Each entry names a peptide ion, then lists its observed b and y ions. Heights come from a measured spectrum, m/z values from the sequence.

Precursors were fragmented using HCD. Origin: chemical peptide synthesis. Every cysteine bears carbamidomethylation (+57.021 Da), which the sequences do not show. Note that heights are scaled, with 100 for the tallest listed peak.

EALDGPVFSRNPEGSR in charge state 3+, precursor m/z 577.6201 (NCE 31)
175.119 2 y1
201.087 12 b2
273.138 3 y5++
319.172 7 y3
408.210 2 y7++
429.198 1 b4
448.215 1 y4
451.726 11 y8++
525.260 29 y9++
545.268 6 y5
574.794 7 y10++
623.320 34 y11++
651.831 100 y12++
659.311 3 y6
709.345 62 y13++
765.887 28 y14++
801.405 4 y15++

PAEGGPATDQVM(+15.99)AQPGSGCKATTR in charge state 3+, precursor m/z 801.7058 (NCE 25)
169.097 36 b2
298.140 27 b3
355.161 10 b4
412.183 17 b5
517.756 71 y10++
580.273 17 b7
617.304 7 y12++
681.320 8 b8
690.822 11 y13++
804.385 10 y15++
861.898 11 y16++
912.422 8 y17++
924.406 11 b10
996.467 47 y19++
1023.474 20 b11
1024.978 14 y20++
1034.505 100 y10
1053.489 43 y21++
1118.010 36 y22++
1153.529 20 y23++
1241.547 9 b13
1369.605 12 b14

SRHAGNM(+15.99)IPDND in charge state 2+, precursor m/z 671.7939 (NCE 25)
244.140 3 b2
248.088 6 y2
363.115 2 y3
381.199 2 b3
385.672 7 b7++
442.214 11 b8++
452.236 5 b4
460.167 91 y4
490.740 5 b9++
509.258 2 b5
548.254 14 b10++
573.251 5 y5
605.275 15 b11++
623.301 2 b6
770.336 7 b7
883.420 100 b8
891.351 2 y8
962.388 2 y9
1095.500 4 b10
1099.447 3 y10

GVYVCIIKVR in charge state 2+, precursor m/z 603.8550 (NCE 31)
157.097 6 b2
175.119 17 y1
274.187 5 y2
320.160 40 b3
394.744 23 y6++
402.282 15 y3
419.229 7 b4
444.278 19 y7++
515.366 23 y4
525.810 47 y8++
575.344 6 y9++
579.260 2 b5
628.450 30 y5
692.344 2 b6
788.481 100 y6
887.549 44 y7
1032.591 1 b9
1050.613 30 y8